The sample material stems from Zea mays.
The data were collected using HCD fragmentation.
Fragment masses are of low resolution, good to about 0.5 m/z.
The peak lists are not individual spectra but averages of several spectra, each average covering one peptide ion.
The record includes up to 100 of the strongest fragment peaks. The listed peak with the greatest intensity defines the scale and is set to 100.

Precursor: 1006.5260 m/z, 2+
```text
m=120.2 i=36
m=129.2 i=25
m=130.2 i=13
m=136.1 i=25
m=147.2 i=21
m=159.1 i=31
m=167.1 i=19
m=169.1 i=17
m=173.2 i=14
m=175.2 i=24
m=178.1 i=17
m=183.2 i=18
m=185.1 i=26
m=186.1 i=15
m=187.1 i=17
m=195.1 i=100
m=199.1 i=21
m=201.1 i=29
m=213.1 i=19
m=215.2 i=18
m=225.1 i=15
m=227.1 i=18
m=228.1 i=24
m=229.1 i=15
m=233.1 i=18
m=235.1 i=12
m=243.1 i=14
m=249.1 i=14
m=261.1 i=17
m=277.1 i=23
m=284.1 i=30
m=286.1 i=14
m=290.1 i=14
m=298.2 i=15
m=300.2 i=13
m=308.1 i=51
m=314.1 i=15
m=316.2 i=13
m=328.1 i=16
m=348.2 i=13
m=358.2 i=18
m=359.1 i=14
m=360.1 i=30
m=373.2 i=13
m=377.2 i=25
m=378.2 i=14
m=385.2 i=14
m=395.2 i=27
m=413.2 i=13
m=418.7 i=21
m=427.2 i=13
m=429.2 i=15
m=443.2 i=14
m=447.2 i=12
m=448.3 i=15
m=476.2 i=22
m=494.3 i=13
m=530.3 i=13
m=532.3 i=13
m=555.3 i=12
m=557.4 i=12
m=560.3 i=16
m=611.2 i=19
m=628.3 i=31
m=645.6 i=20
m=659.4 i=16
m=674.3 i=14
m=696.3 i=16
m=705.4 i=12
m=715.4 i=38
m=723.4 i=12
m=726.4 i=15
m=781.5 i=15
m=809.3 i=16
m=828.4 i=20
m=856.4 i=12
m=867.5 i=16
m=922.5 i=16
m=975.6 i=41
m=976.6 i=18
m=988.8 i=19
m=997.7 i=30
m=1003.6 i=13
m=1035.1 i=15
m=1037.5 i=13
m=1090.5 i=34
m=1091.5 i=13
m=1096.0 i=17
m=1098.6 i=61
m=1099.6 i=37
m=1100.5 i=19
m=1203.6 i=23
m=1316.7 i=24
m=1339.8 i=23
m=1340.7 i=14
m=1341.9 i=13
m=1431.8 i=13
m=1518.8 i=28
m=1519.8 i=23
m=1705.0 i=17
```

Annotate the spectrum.
y1 175.2
y5 628.3
y6 715.4
y7 828.4
y8 975.6
y9 1090.5
y10 1203.6
y11 1316.7
y12 1431.8
y13 1518.8
y15 1705.0
b2 195.1
b3 308.1
b4 395.2
b5 494.3
b7 696.3
b8 809.3
b9 922.5
b10 1037.5
b3-H2O 290.1
b4-H2O 377.2
b5-H2O 476.2
a2 167.1
a8 781.5
precursor-H2O²⁺ 997.7
F immonium 120.2
y8+i 976.6
y9+i 1091.5
y13+i 1519.8

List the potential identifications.
GHLSVSDLLDFISPVQER [almost certain, 99%]

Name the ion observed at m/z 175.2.
m/z 175.2, ion y1, the last residue (R), charge 1+.

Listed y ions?
y1, y5, y6, y7, y8, y9, y10, y11, y12, y13 and y15.

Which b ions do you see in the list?
b2, b3, b4, b5, b7, b8, b9 and b10.

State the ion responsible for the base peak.
The signal at m/z 195.1 corresponds to b2, namely the first 2 residues (GH), charge 1+.